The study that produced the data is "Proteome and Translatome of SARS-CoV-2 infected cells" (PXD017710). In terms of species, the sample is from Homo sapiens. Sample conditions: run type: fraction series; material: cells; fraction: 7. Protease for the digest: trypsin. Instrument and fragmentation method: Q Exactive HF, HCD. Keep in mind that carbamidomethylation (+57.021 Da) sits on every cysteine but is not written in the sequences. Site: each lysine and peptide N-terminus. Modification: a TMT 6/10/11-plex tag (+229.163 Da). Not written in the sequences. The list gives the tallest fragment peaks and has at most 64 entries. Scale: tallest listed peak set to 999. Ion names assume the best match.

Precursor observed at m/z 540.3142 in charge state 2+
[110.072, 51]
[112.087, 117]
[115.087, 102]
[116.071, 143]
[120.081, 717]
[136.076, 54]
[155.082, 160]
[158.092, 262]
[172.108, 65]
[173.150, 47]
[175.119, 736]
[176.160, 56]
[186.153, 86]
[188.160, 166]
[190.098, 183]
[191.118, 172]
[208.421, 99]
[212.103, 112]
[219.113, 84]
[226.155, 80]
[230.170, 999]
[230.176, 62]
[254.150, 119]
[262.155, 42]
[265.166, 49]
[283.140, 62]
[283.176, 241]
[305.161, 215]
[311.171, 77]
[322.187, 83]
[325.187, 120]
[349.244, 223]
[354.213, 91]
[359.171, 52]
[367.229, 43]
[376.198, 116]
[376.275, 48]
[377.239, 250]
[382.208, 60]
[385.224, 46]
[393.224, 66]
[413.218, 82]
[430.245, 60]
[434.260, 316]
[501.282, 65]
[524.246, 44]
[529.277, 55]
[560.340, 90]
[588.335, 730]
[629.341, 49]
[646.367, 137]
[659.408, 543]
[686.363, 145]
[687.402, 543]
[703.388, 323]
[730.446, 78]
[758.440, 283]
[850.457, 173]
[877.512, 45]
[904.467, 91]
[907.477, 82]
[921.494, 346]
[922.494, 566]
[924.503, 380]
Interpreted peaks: 175.119 y1 +R | 322.187 y2 +F | 393.224 y3 +A | 646.367 y6 +PGV | 703.388 y7 +G | 377.239 b1 +F | 434.260 b2 +G | 588.335 b4 +PG | 687.402 b5 +V | 758.440 b6 +A | 158.092 y1-NH3 | 305.161 y2-NH3 | 376.198 y3-NH3 | 629.341 y6-NH3 | 686.363 y7-NH3 | 349.244 a1 | 560.340 a4 | 659.408 a5 | 730.446 a6 | 155.082 int(GP) | 191.118 int(AF-CO) | 212.103 int(GPG) | 219.113 int(AF) | 254.150 int(PGV) | 311.171 int(GPGV) | 325.187 int(PGVA) | 112.087 Imm-R-NH3 | 120.081 Imm-F | 230.170 cleaved tag
Assignment: FGPGVAFR
Match probability: 0.99
Monoisotopic mass: 1078.6127 Da
Precursor error: +1.1 ppm
Share of listed intensity explained: 67%
Bond coverage: 6 of 7
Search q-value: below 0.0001
Protein match: Keratin, type I cytoskeletal 19 (KRT19, P08727)
Position in protein: 25-32
Organism: Homo sapiens